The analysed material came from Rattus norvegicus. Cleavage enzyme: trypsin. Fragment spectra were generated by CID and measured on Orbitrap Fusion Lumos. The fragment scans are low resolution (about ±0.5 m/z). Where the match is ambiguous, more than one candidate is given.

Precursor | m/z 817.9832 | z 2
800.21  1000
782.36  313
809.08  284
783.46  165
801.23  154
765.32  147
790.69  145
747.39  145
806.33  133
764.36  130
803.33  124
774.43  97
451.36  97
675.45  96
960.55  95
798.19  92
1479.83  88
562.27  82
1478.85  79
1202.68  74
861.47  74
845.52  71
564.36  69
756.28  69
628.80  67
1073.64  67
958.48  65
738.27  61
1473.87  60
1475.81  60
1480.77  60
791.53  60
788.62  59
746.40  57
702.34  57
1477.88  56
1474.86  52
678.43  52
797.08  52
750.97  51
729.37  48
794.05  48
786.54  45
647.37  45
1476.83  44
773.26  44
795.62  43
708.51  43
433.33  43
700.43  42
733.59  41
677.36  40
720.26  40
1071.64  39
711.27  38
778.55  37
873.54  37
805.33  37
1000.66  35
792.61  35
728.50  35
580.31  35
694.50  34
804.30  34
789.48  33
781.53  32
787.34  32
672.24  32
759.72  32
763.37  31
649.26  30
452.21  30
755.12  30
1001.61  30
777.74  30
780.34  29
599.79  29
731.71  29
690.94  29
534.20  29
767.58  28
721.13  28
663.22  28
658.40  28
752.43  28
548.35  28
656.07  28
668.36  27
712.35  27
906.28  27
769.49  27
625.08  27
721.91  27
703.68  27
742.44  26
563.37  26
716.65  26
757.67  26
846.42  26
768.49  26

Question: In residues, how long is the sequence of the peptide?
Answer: The peptide is 12 residues long.

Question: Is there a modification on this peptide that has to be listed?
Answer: Yep: a TMTpro tag on the N-terminus.

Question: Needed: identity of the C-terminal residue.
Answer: Arginine, symbol R.

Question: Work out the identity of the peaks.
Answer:
y5 564.36
y6 +L 677.36
y8 +AL 861.47
y9 +V 960.55
y10 +I 1073.64
y11 +E 1202.68
b1 +(+304.21)-Q 433.33
b2 +E 562.27
b3 +I 675.45
b4 +V 774.43
b5 +A 845.52
b7 +LL 1071.64
b3-NH3 658.40
a3 647.37
a4 746.40
p-H2O++ 809.08
b2 M+1 563.37
b5 M+1 846.42

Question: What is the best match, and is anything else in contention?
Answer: (+304.21)-QEIVALLNAFGR
Conf.: 0.99

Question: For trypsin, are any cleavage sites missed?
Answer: No site was missed.

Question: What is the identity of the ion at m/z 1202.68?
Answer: The peak at m/z 1202.68 is y11: the last 11 residues (EIVALLNAFGR), charge 1+.